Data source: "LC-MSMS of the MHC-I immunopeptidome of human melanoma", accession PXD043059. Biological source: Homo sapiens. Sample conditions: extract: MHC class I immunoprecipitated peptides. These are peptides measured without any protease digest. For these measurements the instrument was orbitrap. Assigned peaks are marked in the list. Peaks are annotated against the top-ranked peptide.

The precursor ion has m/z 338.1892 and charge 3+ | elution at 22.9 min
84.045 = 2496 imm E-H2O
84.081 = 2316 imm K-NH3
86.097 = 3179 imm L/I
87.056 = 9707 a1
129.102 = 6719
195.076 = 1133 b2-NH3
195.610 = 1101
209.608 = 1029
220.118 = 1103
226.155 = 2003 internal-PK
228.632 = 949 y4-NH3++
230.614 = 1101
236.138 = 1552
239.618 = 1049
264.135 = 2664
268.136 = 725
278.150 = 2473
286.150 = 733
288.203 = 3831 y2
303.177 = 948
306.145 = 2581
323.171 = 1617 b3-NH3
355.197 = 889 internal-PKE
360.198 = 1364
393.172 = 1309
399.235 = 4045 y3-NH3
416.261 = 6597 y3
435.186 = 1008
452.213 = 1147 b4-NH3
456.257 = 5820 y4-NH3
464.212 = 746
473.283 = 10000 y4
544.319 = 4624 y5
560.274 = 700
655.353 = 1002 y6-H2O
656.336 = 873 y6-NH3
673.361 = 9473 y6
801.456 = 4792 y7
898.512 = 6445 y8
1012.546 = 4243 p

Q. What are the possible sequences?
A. NPKEAGQRL
Match probability: 0.99

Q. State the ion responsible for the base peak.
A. What appears at m/z 473.283 is y4, namely the last 4 residues (GQRL), charge 1+.

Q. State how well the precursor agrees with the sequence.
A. Expected m/z 338.1893; deviation -0.4 ppm.

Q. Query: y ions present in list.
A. y2, y3, y4, y5, y6, y7 and y8.